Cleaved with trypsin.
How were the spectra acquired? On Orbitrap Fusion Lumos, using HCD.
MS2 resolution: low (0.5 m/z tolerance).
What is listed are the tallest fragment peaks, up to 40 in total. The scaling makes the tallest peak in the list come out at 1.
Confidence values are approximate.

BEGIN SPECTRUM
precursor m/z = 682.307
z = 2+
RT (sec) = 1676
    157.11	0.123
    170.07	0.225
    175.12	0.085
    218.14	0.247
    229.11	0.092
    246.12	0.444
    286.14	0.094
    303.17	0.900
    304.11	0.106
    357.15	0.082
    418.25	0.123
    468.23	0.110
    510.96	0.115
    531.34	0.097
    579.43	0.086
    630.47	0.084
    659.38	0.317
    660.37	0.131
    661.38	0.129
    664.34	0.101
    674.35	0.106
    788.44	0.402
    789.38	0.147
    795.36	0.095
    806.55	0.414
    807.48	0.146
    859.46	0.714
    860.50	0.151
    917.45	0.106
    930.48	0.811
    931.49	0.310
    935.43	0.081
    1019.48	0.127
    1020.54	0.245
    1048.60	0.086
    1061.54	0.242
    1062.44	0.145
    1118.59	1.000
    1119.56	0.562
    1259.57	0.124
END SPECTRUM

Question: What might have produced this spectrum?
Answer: NMGMAAEQIDQR
How sure: 99%
Other possibilities: none in contention

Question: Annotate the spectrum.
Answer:
157.11  y1-H2O
175.12  y1
218.14  a2
229.11  b2-NH3
246.12  b2
286.14  b3-NH3 or y2-NH3
303.17  y2 or b3
418.25  y3
531.34  y4
659.38  y5
660.37  y5 iso1
788.44  y6
789.38  y6 iso1
859.46  y7
860.50  y7 iso1
930.48  y8
931.49  y8 iso1
1061.54  y9
1062.44  y9 iso1
1118.59  y10
1119.56  y10 iso1